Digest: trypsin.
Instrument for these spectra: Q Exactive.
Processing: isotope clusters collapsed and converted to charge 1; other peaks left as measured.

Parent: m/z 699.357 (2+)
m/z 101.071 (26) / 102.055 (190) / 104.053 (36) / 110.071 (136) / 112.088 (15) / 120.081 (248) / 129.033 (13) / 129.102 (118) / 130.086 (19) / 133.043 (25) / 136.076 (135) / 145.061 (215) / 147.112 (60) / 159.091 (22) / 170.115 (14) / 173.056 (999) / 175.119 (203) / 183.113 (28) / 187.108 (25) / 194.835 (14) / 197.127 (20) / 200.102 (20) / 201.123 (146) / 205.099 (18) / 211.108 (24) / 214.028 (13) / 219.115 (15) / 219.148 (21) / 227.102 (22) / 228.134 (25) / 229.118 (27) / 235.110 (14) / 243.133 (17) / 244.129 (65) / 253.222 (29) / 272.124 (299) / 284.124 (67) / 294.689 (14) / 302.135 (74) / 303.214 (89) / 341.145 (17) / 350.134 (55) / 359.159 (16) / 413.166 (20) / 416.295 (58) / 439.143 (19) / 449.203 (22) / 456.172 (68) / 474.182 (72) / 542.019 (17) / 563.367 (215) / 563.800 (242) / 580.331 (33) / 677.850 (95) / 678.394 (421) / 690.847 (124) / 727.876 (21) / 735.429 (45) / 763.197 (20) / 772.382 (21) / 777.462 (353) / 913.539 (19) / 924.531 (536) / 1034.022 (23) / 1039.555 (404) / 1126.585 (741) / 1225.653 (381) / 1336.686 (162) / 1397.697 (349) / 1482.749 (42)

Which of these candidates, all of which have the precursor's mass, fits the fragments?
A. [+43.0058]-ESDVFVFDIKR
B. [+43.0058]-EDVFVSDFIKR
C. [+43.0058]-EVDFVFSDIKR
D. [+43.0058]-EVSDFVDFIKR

Candidate D.

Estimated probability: 90%
Peak annotations:
102.06  Imm-E
112.09  Imm-R-NH3
120.08  Imm-F
145.06  a1
173.06  b1
175.12  y1
187.11  int VS
244.13  a2
272.12  b2
284.12  int VSD-H2O
302.14  int VSD
303.21  y2
341.15  b3-H2O
350.13  int SDF
359.16  b3
416.30  y3
449.20  int VSDF
456.17  b4-H2O
474.18  b4
563.37  y4
563.80  y9²⁺
678.39  y5
690.85  parent-NH3²⁺
777.46  y6
924.53  y7
1039.56  y8
1126.59  y9
1225.65  y10